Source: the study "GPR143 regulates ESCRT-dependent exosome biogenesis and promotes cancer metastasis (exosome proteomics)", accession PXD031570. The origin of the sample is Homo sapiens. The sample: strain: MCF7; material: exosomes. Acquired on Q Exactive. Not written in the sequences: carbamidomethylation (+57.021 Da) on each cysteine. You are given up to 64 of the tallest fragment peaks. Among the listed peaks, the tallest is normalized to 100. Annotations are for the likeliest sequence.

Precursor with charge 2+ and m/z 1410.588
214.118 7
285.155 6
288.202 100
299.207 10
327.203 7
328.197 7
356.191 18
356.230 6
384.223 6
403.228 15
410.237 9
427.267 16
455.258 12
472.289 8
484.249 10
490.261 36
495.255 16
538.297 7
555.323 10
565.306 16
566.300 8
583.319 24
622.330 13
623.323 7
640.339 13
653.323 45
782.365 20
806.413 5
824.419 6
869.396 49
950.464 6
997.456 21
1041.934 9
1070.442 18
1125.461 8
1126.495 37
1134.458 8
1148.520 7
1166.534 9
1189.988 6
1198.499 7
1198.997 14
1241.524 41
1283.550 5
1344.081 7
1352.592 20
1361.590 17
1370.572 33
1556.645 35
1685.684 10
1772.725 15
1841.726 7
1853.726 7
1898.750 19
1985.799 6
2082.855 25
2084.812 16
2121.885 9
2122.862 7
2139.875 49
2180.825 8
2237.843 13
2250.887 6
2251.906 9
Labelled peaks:
288.202: y2 +IR
403.228: y3 +D
490.261: y4 +S
653.323: y5 +Y
782.365: y6 +E
869.396: y7 +S
997.456: y8 +Q
1126.495: y9 +E
1241.524: y10 +D
1370.572: y11 +E
1556.645: y12 +W
1685.684: y13 +E
1772.725: y14 +S
2180.825: y18
2237.843: y19 +G
214.118: b3 +VGG
327.203: b4 +L
384.223: b5 +G
455.258: b6 +A
583.319: b7 +Q
640.339: b8 +G
824.419: b10 +PS
1841.726: y15-H3PO4
1898.750: y16-H3PO4
1985.799: y17-H3PO4
2082.855: y18-H3PO4
1041.934: y18-H3PO4^2
2139.875: y19-H3PO4
1070.442: y19-H3PO4^2
1134.458: y20-H3PO4^2
1198.499: y22-H3PO4^2
1283.550: y24-H3PO4^2
565.306: b7-H2O
622.330: b8-H2O
806.413: b10-H2O
950.464: b12-H3PO4
1166.534: b14-H3PO4
299.207: a4
356.230: a5
427.267: a6
555.323: a7
1361.590: parent-H3PO4^2
285.155: int. GGLG
566.300: b7-H2O M+1
623.323: b8-H2O M+1
1198.997: y22-H3PO4^2 M+1
Sequences that fit:
- VGGLGAQGPSGS[Phospho]SEWEDEQSEYSDIR: 90%
- VGGLGAQGPS[Phospho]GSSEWEDEQSEYSDIR: 5%
The fragments leave the site open.
Formula: C114H171N32O50P; Intensity explained: 83%; Neutral mass: 2819.161 Da